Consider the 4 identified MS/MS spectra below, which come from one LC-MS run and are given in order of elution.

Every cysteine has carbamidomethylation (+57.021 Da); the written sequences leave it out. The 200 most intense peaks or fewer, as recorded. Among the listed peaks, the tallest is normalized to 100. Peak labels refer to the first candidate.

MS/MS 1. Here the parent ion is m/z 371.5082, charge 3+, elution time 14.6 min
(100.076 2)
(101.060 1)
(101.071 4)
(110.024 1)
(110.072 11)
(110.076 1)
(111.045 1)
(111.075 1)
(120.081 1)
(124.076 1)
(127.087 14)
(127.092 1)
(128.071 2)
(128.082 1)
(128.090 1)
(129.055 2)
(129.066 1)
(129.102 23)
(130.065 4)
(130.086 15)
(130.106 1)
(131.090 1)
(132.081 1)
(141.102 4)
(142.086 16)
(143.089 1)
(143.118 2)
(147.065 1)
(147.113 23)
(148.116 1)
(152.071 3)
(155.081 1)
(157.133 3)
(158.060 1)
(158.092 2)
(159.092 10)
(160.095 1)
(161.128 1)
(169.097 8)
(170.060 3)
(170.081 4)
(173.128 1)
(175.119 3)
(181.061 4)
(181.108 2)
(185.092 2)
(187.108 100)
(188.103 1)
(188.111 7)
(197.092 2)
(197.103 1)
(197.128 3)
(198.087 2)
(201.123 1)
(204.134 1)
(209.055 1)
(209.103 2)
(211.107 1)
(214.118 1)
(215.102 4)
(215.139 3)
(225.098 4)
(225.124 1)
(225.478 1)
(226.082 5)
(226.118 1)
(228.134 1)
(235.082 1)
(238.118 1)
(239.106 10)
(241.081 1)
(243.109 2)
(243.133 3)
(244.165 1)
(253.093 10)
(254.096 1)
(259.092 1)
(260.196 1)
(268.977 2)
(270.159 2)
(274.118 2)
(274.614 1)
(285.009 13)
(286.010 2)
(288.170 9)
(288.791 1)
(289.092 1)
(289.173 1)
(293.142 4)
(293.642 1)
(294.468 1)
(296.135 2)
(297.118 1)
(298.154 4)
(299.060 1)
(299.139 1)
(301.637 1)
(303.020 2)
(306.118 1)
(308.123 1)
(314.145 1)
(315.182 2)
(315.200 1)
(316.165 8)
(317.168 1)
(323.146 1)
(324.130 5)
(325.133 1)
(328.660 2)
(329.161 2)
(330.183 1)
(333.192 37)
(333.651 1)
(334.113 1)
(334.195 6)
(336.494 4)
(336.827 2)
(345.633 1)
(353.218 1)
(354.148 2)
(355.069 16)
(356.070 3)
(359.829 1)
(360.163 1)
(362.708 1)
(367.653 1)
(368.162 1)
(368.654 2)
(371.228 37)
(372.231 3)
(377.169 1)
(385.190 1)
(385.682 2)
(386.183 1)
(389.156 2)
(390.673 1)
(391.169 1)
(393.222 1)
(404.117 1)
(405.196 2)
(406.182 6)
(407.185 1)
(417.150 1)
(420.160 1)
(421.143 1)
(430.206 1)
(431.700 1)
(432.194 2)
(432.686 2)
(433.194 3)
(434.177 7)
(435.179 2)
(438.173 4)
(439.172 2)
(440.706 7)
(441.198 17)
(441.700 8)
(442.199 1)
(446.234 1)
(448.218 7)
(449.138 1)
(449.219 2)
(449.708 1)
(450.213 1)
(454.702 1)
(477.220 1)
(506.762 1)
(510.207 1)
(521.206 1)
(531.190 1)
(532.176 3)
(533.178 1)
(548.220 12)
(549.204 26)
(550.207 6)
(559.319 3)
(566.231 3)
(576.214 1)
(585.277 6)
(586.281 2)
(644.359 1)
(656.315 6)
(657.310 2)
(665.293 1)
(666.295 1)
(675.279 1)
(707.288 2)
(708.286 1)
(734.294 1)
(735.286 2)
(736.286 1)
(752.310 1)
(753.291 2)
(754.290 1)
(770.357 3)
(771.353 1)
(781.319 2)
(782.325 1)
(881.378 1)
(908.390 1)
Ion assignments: 147.113 is y1 | 333.192 is y2 | 448.218 is y3 | 585.277 is y4 | 293.142 is y4++ | 656.315 is y5 | 328.660 is y5++ | 770.357 is y6 | 385.682 is y6++ | 449.708 is y7++ | 215.102 is b2 | 665.293 is b6 | 129.102 is y1-H2O | 130.086 is y1-NH3 | 315.182 is y2-H2O | 316.165 is y2-NH3 | 430.206 is y3-H2O | 377.169 is y6-NH3++ | 440.706 is y7-H2O++ | 441.198 is y7-NH3++ | 197.092 is b2-H2O | 187.108 is a2 | 181.108 is internal-AH-CO | 209.103 is internal-AH | 225.098 is internal-HD-CO | 228.134 is internal-VQ | 243.109 is internal-QN | 253.093 is internal-HD | 314.145 is internal-QNA | 323.146 is internal-NAH | 324.130 is internal-AHD | 438.173 is internal-NAHD | 439.172 is internal-HDW | 510.207 is internal-AHDW | 101.071 is imm(Q) | 110.072 is imm(H) | 159.092 is imm(W) | 111.075 is imm(H) isotope | 130.106 is y1-H2O isotope | 131.090 is y1-NH3 isotope | 148.116 is y1 isotope | 160.095 is imm(W) isotope | 188.111 is a2 isotope | 254.096 is internal-HD isotope | 293.642 is y4++ isotope | 317.168 is y2-NH3 isotope | 325.133 is internal-AHD isotope | 334.195 is y2 isotope | 386.183 is y6++ isotope | 441.700 is y7-NH3++ isotope | 442.199 is y7-NH3++ 2nd isotope | 449.219 is y3 isotope | 450.213 is y7++ isotope | 586.281 is y4 isotope
Sequences that fit: {"DVQNAHDWK": "very strong"}
Mods: none; Molecular formula: C48H69N15O16; Calculated mass: 1111.5047 Da; Precursor error: -1.7 ppm; Explained intensity: 50%; Backbone bonds with an ion: 7 of 8; Order not shown by the fragments: D1-V2

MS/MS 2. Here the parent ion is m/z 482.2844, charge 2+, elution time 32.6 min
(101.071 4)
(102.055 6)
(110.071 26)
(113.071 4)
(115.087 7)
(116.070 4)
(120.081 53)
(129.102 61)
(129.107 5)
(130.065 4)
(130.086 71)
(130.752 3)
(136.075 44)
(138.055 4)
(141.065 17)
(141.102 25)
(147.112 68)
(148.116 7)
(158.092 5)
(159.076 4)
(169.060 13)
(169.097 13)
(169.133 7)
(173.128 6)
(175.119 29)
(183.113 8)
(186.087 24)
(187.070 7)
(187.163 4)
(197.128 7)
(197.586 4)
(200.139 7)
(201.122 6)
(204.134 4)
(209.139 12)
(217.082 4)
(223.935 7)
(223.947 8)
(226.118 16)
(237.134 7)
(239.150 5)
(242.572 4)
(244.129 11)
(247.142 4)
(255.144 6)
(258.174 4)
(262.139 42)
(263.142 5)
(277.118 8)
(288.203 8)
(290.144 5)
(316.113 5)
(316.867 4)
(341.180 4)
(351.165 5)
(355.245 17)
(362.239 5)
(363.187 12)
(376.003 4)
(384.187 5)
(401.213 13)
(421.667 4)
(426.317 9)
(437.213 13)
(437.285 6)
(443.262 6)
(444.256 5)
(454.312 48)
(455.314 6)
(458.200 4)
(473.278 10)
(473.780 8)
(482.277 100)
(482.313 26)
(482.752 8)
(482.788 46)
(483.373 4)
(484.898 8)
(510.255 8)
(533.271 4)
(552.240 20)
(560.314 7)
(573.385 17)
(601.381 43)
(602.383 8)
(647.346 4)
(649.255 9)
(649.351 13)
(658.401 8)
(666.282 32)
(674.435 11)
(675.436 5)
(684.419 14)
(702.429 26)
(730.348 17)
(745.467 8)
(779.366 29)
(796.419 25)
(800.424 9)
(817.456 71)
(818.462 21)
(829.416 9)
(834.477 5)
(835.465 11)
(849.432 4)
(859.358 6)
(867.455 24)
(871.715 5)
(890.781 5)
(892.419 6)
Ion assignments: 147.112 is y1 | 262.139 is y2 | 363.187 is y3 | 510.255 is y4 | 355.245 is b3 | 454.312 is b4 | 601.381 is b5 | 702.429 is b6 | 817.456 is b7 | 129.102 is y1-H2O | 130.086 is y1-NH3 | 244.129 is y2-H2O | 239.150 is b2-NH3 | 437.285 is b4-NH3 | 684.419 is b6-H2O | 800.424 is b7-NH3 | 426.317 is a4 | 573.385 is a5 | 674.435 is a6 | 473.278 is p-H2O++ | 120.081 is imm(F) | 148.116 is y1 isotope | 263.142 is y2 isotope | 455.314 is b4 isotope | 473.780 is p-H2O++ isotope | 602.383 is b5 isotope | 675.436 is a6 isotope | 818.462 is b7 isotope
Sequences that fit: {"RVVVFTDK": "very strong"}
Mods: none; Molecular formula: C44H74N12O12; Calculated mass: 962.5549 Da; Precursor error: -0.7 ppm; Explained intensity: 42%; Backbone bonds with an ion: 5 of 7; Order not shown by the fragments: R1-V3

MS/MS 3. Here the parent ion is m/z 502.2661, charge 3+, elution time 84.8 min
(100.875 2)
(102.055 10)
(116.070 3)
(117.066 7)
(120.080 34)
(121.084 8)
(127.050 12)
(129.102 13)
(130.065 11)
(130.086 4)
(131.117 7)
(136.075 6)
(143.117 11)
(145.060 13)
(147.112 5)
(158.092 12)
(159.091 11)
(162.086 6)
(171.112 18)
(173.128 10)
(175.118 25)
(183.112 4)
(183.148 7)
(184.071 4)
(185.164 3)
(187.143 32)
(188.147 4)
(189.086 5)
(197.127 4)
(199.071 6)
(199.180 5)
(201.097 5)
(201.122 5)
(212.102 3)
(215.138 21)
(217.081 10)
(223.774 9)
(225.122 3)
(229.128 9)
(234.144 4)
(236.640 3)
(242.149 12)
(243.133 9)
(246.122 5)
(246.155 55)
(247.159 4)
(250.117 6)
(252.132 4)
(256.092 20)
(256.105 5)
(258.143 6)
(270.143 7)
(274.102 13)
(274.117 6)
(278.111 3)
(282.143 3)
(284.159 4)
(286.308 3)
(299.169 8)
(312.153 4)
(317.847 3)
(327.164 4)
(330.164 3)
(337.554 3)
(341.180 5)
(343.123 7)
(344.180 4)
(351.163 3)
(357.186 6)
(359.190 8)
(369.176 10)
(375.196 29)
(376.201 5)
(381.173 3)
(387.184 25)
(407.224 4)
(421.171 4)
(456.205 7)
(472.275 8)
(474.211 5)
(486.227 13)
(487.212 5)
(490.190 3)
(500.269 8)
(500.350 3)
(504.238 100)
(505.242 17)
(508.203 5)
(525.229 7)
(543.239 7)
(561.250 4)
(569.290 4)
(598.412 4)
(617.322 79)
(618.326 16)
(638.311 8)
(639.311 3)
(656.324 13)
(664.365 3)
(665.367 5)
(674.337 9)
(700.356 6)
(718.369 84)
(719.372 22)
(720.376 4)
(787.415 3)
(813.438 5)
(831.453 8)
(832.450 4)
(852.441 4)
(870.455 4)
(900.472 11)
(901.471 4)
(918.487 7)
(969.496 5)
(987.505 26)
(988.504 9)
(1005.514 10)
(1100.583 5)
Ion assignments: 175.118 is y1 | 246.155 is y2 | 375.196 is y3 | 504.238 is y4 | 617.322 is y5 | 718.369 is y6 | 831.453 is y7 | 918.487 is y8 | 1005.514 is y9 | 171.112 is b2 | 258.143 is b3 | 387.184 is b4 | 500.269 is b5 | 674.337 is b7 | 787.415 is b8 | 158.092 is y1-NH3 | 229.128 is y2-NH3 | 357.186 is y3-H2O | 486.227 is y4-H2O | 487.212 is y4-NH3 | 700.356 is y6-H2O | 813.438 is y7-H2O | 407.224 is y7-H2O++ | 900.472 is y8-H2O | 987.505 is y9-H2O | 1100.583 is y10-H2O | 369.176 is b4-H2O | 569.290 is b6-H2O | 656.324 is b7-H2O | 870.455 is b9-H2O | 143.117 is a2 | 359.190 is a4 | 472.275 is a5 | 117.066 is internal-GS-CO | 127.050 is internal-GS-H2O | 145.060 is internal-GS | 173.128 is internal-IS-CO | 183.112 is internal-IS-H2O | 187.143 is internal-LT-CO | 189.086 is internal-SE-CO | 197.127 is internal-LT-H2O | 199.071 is internal-SE-H2O | 201.122 is internal-IS | 215.138 is internal-LT | 217.081 is internal-SE | 225.122 is internal-EI-H2O | 243.133 is internal-EI | 256.092 is internal-GSE-H2O | 274.102 is internal-GSE | 312.153 is internal-SEI-H2O | 330.164 is internal-SEI | 344.180 is internal-TLE | 102.055 is imm(E) | 188.147 is internal-LT-CO isotope | 247.159 is y2 isotope | 376.201 is y3 isotope | 505.242 is y4 isotope | 618.326 is y5 isotope | 719.372 is y6 isotope | 720.376 is y6 2nd isotope | 832.450 is y7 isotope | 901.471 is y8-H2O isotope | 988.504 is y9-H2O isotope
Sequences that fit: {"IGSEISSLTLEEAR": "very strong"}
Mods: none; Molecular formula: C63H109N17O25; Calculated mass: 1503.7781 Da; Precursor error: -1.0 ppm; Explained intensity: 74%; Backbone bonds with an ion: 12 of 13; Order not shown by the fragments: I1-G2

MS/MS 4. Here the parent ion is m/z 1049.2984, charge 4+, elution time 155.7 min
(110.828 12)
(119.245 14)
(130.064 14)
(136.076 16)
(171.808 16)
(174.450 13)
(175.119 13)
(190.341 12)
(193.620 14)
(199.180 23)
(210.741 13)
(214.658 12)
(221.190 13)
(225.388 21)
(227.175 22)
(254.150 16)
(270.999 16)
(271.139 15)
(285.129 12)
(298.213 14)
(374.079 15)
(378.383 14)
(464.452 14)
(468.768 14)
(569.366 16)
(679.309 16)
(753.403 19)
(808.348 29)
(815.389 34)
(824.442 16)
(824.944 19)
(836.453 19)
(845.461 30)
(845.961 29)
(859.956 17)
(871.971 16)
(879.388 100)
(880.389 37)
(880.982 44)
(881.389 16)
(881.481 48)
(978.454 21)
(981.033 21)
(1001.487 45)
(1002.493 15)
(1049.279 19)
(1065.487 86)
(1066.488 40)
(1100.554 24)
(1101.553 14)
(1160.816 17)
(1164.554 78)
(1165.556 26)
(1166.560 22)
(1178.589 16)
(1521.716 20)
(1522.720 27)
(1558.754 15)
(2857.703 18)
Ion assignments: 175.119 is y1 | 679.309 is y5 | 808.348 is y6 | 879.388 is y7 | 978.454 is y8 | 1065.487 is y9 | 1164.554 is y10 | 1521.716 is y14 | 227.175 is b2 | 569.366 is b6 | 845.461 is b17++ | 880.982 is b18++ | 815.389 is y7-CH4SO | 1001.487 is y9-CH4SO | 1100.554 is y10-CH4SO | 836.453 is b17-H2O++ | 871.971 is b18-H2O++ | 199.180 is a2 | 271.139 is internal-QAA | 845.961 is b17++ isotope | 880.389 is y7 isotope | 881.389 is y7 2nd isotope | 881.481 is b18++ isotope | 1002.493 is y9-CH4SO isotope | 1066.488 is y9 isotope | 1101.553 is y10-CH4SO isotope | 1165.556 is y10 isotope | 1166.560 is y10 2nd isotope | 1522.720 is y14 isotope
Sequences that fit: {"LLLTAGIGSDHIDLQAAAAAGLTVAEVTGSNVVSVAEDELM[Oxidation]R": "strong"}
Mods: oxidation on M41; Molecular formula: C179H301N49O64S; Calculated mass: 4193.1526 Da; Precursor error: +2.8 ppm; Explained intensity: 67%; Backbone bonds with an ion: 12 of 41; Order not shown by the fragments: L3-G6, I7-A17, A19-T28, G29-V32, D38-M41

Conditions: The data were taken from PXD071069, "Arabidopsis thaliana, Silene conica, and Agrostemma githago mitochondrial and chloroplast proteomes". The study asks how loss of mitochondrial tRNA and ribosomal protein genes has reshaped the mitochondrial translation machinery, by comparing proteomes of purified mitochondria, purified chloroplasts and total leaf tissue across flowering plants with different mitochondrial gene content. Two biological replicates were taken per species and sample type. This subset holds the Arabidopsis thaliana purified chloroplast replicates. The sample: organism: Arabidopsis thaliana; strain: Col-0; material: purified chloroplasts from rosette leaves; time: about 9 weeks after sowing; medium: potting mix, short day (10 h light); extract: PreOmics iST lysis, S-trap tryptic digest. Digested with trypsin. The instrument in this experiment was Q Exactive HF; ions were fragmented by HCD.